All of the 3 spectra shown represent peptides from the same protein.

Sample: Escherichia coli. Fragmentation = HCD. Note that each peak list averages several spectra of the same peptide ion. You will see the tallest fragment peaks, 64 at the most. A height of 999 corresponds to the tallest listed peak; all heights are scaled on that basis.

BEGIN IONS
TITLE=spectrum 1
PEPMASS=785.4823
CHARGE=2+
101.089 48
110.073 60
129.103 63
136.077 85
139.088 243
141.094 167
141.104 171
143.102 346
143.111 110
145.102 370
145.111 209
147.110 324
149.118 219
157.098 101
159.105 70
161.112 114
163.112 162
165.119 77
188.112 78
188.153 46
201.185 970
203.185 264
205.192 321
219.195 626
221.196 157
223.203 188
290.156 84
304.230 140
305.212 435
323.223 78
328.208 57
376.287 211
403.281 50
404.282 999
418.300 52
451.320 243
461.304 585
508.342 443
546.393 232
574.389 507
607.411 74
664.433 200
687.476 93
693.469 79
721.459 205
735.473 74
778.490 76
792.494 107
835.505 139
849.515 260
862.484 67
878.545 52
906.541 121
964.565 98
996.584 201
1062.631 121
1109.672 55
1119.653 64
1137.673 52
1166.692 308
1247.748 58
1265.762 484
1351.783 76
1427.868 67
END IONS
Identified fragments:
451.320: y1 +K(+304.21)
508.342: y2 +G
607.411: y3 +V
664.433: y4 +G
735.473: y5 +A
792.494: y6 +G
849.515: y7 +G
996.584: y8 +F
1109.672: y9 +L
1166.692: y10 +G
404.282: b1 +(+304.21)-V
461.304: b2 +G
574.389: b3 +L
721.459: b4 +F
835.505: b6 +GG
906.541: b7 +A
1062.631: b9 +GV
1119.653: b10 +G
376.287: a1
546.393: a3
693.469: a4
878.545: a7
129.103: int GV-CO
157.098: int GV
305.212: tag ion
Peptide: (+304.21)-VGLFGGAGVGK(+304.21)
Estimated confidence: 0.99

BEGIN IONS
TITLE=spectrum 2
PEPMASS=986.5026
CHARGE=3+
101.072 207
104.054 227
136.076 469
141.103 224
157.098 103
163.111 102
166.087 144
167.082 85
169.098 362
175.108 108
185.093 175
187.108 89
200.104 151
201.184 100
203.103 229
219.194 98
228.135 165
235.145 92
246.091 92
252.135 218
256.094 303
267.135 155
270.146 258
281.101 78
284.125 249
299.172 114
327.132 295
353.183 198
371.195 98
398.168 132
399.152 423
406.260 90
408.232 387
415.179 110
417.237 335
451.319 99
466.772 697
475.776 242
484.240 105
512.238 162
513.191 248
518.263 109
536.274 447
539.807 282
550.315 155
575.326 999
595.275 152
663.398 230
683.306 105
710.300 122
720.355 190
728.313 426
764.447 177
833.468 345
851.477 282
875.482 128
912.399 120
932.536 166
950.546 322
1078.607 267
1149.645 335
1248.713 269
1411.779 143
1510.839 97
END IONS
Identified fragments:
166.087: y1 +F
267.135: y2 +T
536.274: y5 +PAT
720.355: y7 +PS
406.260: b1 +(+304.21)-T
550.315: b3 +GS
663.398: b4 +I
764.447: b5 +T
851.477: b6 +S
950.546: b7 +V
1078.607: b8 +Q
1149.645: b9 +A
1248.713: b10 +V
1411.779: b11 +Y
1510.839: b12 +V
518.263: y5-H2O
833.468: b6-H2O
932.536: b7-H2O
252.135: int PAT-H2O
270.146: int PAT
284.125: int PAD
299.172: int VQA
353.183: int PSPA
371.195: int PATT
399.152: int PADD
415.179: int ADDL
512.238: int PADDL
101.072: Q immonium
136.076: Y immonium
Peptide: (+304.21)-TGSITSVQAVYVPADDLTDPSPATTF
Estimated confidence: 0.99

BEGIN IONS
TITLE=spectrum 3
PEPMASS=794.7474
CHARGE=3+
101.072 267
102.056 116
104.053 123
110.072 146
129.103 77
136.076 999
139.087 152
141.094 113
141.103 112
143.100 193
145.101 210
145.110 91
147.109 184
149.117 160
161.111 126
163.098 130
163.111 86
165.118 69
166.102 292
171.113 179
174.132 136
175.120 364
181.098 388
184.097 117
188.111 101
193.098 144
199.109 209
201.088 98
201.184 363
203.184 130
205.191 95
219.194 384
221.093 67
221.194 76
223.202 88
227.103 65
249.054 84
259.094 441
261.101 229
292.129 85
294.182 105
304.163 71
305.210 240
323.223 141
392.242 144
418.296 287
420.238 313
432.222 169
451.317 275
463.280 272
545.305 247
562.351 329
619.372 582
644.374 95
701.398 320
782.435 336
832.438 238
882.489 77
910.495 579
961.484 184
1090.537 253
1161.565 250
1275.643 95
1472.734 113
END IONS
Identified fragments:
175.120: y1 +R
304.163: y2 +E
432.222: y3 +Q
545.305: y4 +L
644.374: y5 +V
701.398: y6 +G
832.438: y7 +M
961.484: y8 +E
1090.537: y9 +E
1161.565: y10 +A
1472.734: y13 +PTL
392.242: b1 +(+304.21)-S
463.280: b2 +A
562.351: b3 +V
619.372: b4 +G
782.435: b5 +Y
910.495: b6 +Q
882.489: a6
171.113: int AV
181.098: int PT-H2O
193.098: int GY-CO
199.109: int PT
201.088: int AE
221.093: int GY
259.094: int EE
292.129: int YQ
101.072: Q immonium
102.056: E immonium
104.053: M immonium
136.076: Y immonium
305.210: tag ion
Peptide: (+304.21)-SAVGYQPTLAEEMGVLQER
Estimated confidence: 0.99

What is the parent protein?
ATP synthase subunit beta (atpD, P0ABB4).

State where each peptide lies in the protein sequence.
VGLFGGAGVGK (146-156), SAVGYQPTLAEEMGVLQER (264-282), TGSITSVQAVYVPADDLTDPSPATTF (288-313).

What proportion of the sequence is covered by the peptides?
56 of 460 residues covered (12%).